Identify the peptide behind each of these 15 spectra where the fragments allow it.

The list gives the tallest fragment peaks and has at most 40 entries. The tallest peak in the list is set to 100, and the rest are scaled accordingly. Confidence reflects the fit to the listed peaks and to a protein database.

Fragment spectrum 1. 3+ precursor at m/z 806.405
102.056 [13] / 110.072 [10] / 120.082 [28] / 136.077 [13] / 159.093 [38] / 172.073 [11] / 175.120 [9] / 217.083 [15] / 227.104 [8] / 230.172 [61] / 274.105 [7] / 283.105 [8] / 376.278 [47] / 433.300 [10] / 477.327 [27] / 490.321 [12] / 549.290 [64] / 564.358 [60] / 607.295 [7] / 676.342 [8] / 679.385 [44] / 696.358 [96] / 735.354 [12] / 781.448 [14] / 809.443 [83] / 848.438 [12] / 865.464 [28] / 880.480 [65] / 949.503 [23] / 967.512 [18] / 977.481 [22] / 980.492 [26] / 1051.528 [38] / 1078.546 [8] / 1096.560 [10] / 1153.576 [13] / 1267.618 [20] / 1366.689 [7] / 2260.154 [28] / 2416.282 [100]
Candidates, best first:
1. [TMT6plex]-GFDFIASEGNVADWDSTK[TMT6plex], probability 0.99
Modifications: a TMT 6/10/11-plex tag on the N-terminus and a TMT 6/10/11-plex tag on K18; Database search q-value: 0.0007; Protein match: Acetoacetyl-CoA reductase (phaB, P14697)
Matched peaks:
y1 +K[TMT6plex]	376.278
y2 +T	477.327
y3 +S	564.358
y4 +D	679.385
y5 +W	865.464
y6 +D	980.492
y7 +A	1051.528
b3 +[TMT6plex]-GFD	549.290
b4 +F	696.358
b5 +I	809.443
b6 +A	880.480
b7 +S	967.512
b8 +E	1096.560
b9 +G	1153.576
b10 +N	1267.618
b11 +V	1366.689
y5-NH3	848.438
b7-H2O	949.503
b8-H2O	1078.546
a5	781.448
int GN	172.073
int SE	217.083
int SEG	274.105
immonium E	102.056
immonium F	120.082
immonium W	159.093
tag ion	230.172

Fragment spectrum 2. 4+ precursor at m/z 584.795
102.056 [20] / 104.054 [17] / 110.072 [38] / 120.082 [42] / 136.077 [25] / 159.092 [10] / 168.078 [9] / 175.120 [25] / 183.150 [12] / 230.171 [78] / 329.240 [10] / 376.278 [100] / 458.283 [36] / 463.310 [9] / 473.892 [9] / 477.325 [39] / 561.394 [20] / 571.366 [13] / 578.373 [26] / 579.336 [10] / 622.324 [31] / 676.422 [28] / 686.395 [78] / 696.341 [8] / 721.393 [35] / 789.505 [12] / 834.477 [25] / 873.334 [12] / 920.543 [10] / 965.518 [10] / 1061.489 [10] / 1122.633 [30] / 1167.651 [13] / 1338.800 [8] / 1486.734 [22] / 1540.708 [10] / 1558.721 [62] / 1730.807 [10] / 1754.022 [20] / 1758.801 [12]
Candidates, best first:
1. [TMT6plex]-VEIDVSSFEIGDAETTK[TMT6plex] + a calcium ion in place of two protons (+37.947 Da) (site open), probability 0.90
Protein match: Polyisoprenoid-binding protein (H16_A3122, Q0K724)
Matched peaks:
y1 +K[TMT6plex]	376.278
y2 +T	477.325
y3 +T	578.373
b1 +[TMT6plex]-V	329.240
b2 +E	458.283
b3 +I	571.366
b4 +D	686.395
b12	1558.721
b14 +AE	1758.801
b12-H2O	1540.708
a14	1730.807
immonium E	102.056
immonium F	120.082
tag ion	230.171

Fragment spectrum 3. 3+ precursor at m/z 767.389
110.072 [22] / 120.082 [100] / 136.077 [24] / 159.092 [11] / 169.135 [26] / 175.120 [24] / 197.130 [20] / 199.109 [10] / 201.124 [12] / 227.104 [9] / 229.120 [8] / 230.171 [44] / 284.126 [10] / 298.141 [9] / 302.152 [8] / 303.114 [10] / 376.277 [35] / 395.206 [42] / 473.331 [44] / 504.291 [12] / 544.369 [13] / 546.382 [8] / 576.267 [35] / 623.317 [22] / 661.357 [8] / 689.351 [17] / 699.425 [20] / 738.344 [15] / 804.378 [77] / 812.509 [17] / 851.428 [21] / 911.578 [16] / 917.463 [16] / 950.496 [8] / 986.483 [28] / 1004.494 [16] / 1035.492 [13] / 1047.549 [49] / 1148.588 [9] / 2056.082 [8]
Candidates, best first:
1. [TMT6plex]-AC[Carbamidomethyl]DIDLSFTPVLDLDYGR via the M+1 peak, probability 0.99
Modifications: a TMT 6/10/11-plex tag on the N-terminus and carbamidomethylation on C2; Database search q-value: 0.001; Protein match: Beta-hexosaminidase (nagZ, Q0K8N8)
Matched peaks:
y1 +R	175.120
y3 +YG	395.206
y5 +LD	623.317
y6 +D	738.344
y7 +L	851.428
y8 +V	950.496
y9 +P	1047.549
y10 +T	1148.588
b3 +[TMT6plex]-AC[Carbamidomethyl]D	576.267
b4 +I	689.351
b5 +D	804.378
b6 +L	917.463
b7 +S	1004.494
b7-H2O	986.483
a4	661.357
int PV-CO	169.135
int PV	197.130
int TP	199.109
int LS	201.124
int DI	229.120
immonium F	120.082
immonium Y	136.077
tag ion	230.171

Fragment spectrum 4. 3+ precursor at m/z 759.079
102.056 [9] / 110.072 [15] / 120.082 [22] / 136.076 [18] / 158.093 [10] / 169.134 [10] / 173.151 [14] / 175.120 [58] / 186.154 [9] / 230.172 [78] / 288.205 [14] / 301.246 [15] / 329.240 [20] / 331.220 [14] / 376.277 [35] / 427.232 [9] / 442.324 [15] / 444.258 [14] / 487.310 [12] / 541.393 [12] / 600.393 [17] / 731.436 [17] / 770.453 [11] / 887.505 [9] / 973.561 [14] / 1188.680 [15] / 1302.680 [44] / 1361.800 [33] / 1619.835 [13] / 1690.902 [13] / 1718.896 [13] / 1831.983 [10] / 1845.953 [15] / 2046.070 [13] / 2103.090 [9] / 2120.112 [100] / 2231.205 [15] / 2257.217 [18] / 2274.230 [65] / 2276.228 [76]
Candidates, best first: no peptide assigned

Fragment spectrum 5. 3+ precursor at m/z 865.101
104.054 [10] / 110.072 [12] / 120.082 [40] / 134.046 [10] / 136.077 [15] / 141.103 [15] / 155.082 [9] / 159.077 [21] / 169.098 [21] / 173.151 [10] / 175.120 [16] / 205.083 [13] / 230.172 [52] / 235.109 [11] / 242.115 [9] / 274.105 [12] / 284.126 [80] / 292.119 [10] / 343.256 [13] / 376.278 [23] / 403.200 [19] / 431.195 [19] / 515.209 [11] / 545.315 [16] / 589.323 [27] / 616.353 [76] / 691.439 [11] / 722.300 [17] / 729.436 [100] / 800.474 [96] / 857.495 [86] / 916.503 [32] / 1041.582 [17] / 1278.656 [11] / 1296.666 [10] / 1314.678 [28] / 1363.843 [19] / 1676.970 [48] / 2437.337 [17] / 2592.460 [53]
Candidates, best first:
1. [TMT6plex]-DVTAIAGPSSEGMLVTLPADFSAD, probability 0.90
Modifications: a TMT 6/10/11-plex tag on the N-terminus; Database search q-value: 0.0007; Protein match: ABC-type transporter, periplasmic component: HAAT family (livK1, Q0K8G3)
Matched peaks:
y1 +D	134.046
y2 +A	205.083
y7	722.300
b3 +[TMT6plex]-DVT	545.315
b4 +A	616.353
b5 +I	729.436
b6 +A	800.474
b7 +G	857.495
b9 +PS	1041.582
b12 +SEG	1314.678
y3-H2O	274.105
b12-H2O	1296.666
int PA-CO	141.103
int GP	155.082
int SA	159.077
int PA	169.098
int FS	235.109
int GPS	242.115
int PAD	284.126
int EGML	431.195
immonium M	104.054
immonium F	120.082
tag ion	230.172

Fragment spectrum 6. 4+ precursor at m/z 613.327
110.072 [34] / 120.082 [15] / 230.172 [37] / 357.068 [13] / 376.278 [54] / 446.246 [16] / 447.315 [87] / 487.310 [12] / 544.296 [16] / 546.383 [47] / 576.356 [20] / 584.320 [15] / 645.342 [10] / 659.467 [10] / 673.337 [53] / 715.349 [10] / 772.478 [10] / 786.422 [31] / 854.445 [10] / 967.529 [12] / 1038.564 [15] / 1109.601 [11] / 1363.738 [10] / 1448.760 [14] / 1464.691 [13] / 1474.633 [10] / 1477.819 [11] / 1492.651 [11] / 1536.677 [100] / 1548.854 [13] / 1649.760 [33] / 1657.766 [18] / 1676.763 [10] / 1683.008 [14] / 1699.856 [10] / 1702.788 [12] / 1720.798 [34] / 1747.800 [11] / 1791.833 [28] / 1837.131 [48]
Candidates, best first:
1. [TMT6plex]-SEPGDGGPIATTADLAALVAK[TMT6plex] + a calcium ion in place of two protons (+37.947 Da) (site open), probability 0.40
Matched peaks:
y1 +K[TMT6plex]	376.278
y2 +A	447.315
y3 +V	546.383
y4 +L	659.467
b2 +[TMT6plex]-SE	446.246
b5 +PGD	715.349
b14	1536.677
b15 +L	1649.760
b16 +A	1720.798
b17 +A	1791.833
b16-H2O	1702.788
tag ion	230.172

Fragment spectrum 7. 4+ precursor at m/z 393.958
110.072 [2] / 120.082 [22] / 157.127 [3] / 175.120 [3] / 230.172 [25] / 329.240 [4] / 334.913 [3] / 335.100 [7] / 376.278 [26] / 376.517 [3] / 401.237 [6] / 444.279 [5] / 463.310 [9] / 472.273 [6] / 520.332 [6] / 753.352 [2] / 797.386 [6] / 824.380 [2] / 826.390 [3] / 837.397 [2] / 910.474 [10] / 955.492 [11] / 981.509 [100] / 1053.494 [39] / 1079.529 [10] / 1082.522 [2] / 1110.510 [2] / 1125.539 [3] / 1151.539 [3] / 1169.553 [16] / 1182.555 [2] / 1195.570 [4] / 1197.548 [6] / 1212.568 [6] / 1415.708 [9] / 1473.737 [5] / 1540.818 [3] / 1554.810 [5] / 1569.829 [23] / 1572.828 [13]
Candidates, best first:
1. [TMT6plex]-GGGAFPALDGSK[TMT6plex] and a calcium ion in place of two protons (+37.947 Da), position not fixed by the fragments, probability 0.40
Matched peaks:
y1 +K[TMT6plex]	376.278
y2 +S	463.310
y3 +G	520.332
b3 +[TMT6plex]-GGG	401.237
b4 +A	472.273
b9	1053.494
b10 +G	1110.510
b11 +S	1197.548
a4	444.279
a10	1082.522
a11	1169.553
prec	1572.828
immonium F	120.082
tag ion	230.172

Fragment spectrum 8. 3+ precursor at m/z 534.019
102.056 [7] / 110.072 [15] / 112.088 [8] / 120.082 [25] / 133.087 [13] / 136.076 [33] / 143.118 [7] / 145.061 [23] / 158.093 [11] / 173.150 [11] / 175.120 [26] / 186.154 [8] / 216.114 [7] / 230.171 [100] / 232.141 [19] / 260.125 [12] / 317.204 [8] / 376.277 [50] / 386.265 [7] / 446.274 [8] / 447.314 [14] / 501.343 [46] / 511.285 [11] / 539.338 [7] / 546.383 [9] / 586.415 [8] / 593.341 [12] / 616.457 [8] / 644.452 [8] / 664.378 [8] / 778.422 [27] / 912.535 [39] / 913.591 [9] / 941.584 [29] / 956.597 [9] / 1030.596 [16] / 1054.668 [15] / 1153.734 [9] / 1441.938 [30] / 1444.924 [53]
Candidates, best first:
1. [TMT6plex]-GK[TMT6plex]PAEIVAK[TMT6plex], probability 0.99
Modifications: a TMT 6/10/11-plex tag on the N-terminus, a TMT 6/10/11-plex tag on K2 and a TMT 6/10/11-plex tag on K9; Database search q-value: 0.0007; Protein match: Elongation factor Ts (tsf, Q0KA17)
Matched peaks:
y1 +K[TMT6plex]	376.277
y2 +A	447.314
y3 +V	546.383
y7	956.597
b2 +[TMT6plex]-GK[TMT6plex]	644.452
b5 +PAE	941.584
b6 +I	1054.668
b7 +V	1153.734
a2	616.457
a5	913.591
immonium E	102.056
tag ion	230.171

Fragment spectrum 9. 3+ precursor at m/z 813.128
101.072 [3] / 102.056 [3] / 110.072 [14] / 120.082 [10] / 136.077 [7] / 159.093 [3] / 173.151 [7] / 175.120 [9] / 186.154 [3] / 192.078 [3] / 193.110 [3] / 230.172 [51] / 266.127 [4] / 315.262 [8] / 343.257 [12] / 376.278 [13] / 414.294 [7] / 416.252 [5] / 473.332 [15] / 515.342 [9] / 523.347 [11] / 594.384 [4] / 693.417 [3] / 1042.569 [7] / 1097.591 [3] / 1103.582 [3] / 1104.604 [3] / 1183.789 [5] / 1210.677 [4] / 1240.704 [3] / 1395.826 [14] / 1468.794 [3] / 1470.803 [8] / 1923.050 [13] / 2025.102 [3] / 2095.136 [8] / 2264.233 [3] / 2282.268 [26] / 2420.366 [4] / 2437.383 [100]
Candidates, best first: no confident match

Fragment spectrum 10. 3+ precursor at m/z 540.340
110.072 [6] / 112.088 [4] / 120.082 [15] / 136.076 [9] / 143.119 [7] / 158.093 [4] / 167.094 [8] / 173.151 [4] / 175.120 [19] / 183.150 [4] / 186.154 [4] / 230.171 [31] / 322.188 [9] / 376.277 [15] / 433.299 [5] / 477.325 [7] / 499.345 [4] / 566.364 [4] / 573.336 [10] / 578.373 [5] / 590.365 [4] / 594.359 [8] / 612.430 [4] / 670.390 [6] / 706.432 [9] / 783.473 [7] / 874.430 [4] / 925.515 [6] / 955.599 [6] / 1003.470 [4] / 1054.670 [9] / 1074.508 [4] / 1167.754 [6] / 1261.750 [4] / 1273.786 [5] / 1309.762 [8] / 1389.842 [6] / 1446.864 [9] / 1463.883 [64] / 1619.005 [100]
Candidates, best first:
1. [TMT6plex]-FGRPLLGATTK[TMT6plex], probability 0.99
Modifications: a TMT 6/10/11-plex tag on the N-terminus and a TMT 6/10/11-plex tag on K11; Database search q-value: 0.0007
Matched peaks:
y1 +K[TMT6plex]	376.277
y2 +T	477.325
y3 +T	578.373
y5 +GA	706.432
b3 +[TMT6plex]-FGR	590.365
y9-H2O	1167.754
b3-NH3	573.336
b4-NH3	670.390
b5-NH3	783.473
prec	1619.005
immonium R-NH3	112.088
immonium F	120.082
tag ion	230.171

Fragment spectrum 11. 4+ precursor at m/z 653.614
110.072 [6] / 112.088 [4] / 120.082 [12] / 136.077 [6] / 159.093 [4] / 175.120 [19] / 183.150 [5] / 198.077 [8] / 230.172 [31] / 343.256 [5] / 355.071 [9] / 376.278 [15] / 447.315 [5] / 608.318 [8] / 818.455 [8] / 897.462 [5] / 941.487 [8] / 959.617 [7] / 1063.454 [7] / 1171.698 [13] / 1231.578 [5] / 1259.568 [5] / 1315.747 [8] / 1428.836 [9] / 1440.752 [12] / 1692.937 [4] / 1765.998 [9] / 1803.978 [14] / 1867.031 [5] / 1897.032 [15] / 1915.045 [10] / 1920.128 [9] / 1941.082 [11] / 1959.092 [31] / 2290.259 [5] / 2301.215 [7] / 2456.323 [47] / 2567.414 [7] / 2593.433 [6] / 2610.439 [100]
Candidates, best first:
1. [TMT6plex]-GLMAK[TMT6plex]PDGSIIETPITANFR, carrying a sodium ion in place of a proton (+21.982 Da) at an undetermined site, probability 0.40
Matched peaks:
y1 +R	175.120
y5	608.318
y7 +PI	818.455
y13	1440.752
b5	959.617
b7 +PD	1171.698
b9 +GS	1315.747
b10 +I	1428.836
b12 +IE[Cation:Na]	1692.937
b18	2290.259
immonium R-NH3	112.088
immonium F	120.082
tag ion	230.172

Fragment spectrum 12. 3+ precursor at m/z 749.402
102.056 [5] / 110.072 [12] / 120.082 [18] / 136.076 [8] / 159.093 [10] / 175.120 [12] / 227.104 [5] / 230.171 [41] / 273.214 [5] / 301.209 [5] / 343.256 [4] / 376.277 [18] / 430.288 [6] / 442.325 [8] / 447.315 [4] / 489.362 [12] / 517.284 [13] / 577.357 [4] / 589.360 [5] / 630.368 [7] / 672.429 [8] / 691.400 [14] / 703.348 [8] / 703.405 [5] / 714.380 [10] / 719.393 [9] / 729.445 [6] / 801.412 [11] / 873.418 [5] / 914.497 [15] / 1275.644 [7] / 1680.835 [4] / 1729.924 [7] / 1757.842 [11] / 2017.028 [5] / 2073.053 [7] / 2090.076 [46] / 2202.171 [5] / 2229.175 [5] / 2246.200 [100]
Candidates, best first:
1. [TMT6plex]-ATDIVIEAATENYDLK[TMT6plex] + a sodium ion in place of a proton (+21.982 Da) (site open), probability 0.40
Matched peaks:
y1 +K[TMT6plex]	376.277
y2 +L	489.362
y9	1275.644
y13	1729.924
b1 +[TMT6plex]-A	301.209
b3 +TD	517.284
b4 +I	630.368
b5 +V	729.445
b14	1757.842
a1	273.214
prec	2246.200
immonium E	102.056
immonium Y	136.076
tag ion	230.171

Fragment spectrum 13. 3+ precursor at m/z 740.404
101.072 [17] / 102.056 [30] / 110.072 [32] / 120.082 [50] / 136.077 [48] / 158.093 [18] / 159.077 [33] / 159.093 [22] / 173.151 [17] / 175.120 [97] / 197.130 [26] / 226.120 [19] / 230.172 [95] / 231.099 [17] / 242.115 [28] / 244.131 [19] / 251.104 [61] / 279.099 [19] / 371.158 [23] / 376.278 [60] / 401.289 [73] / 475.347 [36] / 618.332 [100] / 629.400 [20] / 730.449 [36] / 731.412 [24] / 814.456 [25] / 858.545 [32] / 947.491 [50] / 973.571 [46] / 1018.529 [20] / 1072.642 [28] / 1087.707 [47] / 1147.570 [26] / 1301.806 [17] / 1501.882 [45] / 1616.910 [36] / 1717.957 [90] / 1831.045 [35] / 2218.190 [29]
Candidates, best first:
1. TGTEITDAEVDK[TMT6plex]TIDILR, probability 0.99
Modifications: a TMT 6/10/11-plex tag on K12; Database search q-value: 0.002; Protein match: Trigger factor (tig, Q0KBK5)
Matched peaks:
y1 +R	175.120
y3 +IL	401.289
y5 +ID	629.400
y6 +T	730.449
y7 +K[TMT6plex]	1087.707
y9 +VD	1301.806
y11 +AE	1501.882
y12 +D	1616.910
y13 +T	1717.957
y14 +I	1831.045
b2 +TG	159.077
y1-NH3	158.093
b3-H2O	242.115
b4-H2O	371.158
immonium E	102.056
tag ion	230.172

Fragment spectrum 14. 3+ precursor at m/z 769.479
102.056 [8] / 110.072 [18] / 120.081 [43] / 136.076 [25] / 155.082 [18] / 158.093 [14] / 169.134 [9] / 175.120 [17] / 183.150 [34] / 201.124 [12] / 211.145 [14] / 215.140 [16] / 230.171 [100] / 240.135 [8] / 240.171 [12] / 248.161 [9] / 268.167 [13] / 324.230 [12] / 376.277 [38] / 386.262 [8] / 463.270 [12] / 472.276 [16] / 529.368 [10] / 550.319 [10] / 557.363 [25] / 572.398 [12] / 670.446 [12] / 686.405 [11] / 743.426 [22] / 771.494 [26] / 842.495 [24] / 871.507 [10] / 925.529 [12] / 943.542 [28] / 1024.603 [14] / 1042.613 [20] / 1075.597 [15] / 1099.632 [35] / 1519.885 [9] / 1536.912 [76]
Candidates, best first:
1. [TMT6plex]-ITGGQGVTVGPILLGAAK[TMT6plex]PV, probability 0.90
Modifications: a TMT 6/10/11-plex tag on the N-terminus and a TMT 6/10/11-plex tag on K18; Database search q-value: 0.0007; Protein match: Malic enzyme (NADP) (maeB, Q0KCX7)
Matched peaks:
y2 +PV	215.140
y3 +K[TMT6plex]	572.398
y6 +GAA	771.494
b5	686.405
b6 +G	743.426
b7 +V	842.495
b8 +T	943.542
b9 +V	1042.613
b10 +G	1099.632
b8-H2O	925.529
b9-H2O	1024.603
int GPI	268.167
int PIL	324.230
int GAAK[TMT6plex]	557.363
tag ion	230.171

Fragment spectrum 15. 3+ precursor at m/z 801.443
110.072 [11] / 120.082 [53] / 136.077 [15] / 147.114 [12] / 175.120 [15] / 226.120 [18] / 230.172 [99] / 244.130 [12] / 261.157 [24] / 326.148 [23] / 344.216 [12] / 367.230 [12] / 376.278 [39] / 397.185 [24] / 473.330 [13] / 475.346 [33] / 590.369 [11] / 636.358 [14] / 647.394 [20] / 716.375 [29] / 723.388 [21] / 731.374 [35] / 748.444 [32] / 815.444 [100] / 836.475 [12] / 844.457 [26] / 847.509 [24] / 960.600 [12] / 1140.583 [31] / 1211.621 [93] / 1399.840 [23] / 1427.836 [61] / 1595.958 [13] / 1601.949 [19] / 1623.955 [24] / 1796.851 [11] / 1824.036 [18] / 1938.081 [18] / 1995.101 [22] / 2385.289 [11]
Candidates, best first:
1. [TMT6plex]-HWYVPNNAMVIVTGDVK[TMT6plex] via the M+1 peak, probability 0.99
Modifications: a TMT 6/10/11-plex tag on the N-terminus and a TMT 6/10/11-plex tag on K17; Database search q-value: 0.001; Protein match: Insulinase family protein (H16_A0364, Q0KEQ6)
Matched peaks:
y1 +K[TMT6plex]	376.278
y2 +V	475.346
y3 +D	590.369
y4 +G	647.394
y5 +T	748.444
y6 +V	847.509
y7 +I	960.600
b1 +[TMT6plex]-H	367.230
b3 +WY	716.375
b4 +V	815.444
b7 +PNN	1140.583
b8 +A	1211.621
int PNN	326.148
int PNNA	397.185
immonium H	110.072
immonium Y	136.077
tag ion	230.172

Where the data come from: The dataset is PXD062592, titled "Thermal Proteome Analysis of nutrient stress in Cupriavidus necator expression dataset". Taxon: Cupriavidus necator H16. The protease here was trypsin. Measurements were performed with Q Exactive as the instrument. The software merged each recognised isotope cluster into one peak at charge 1.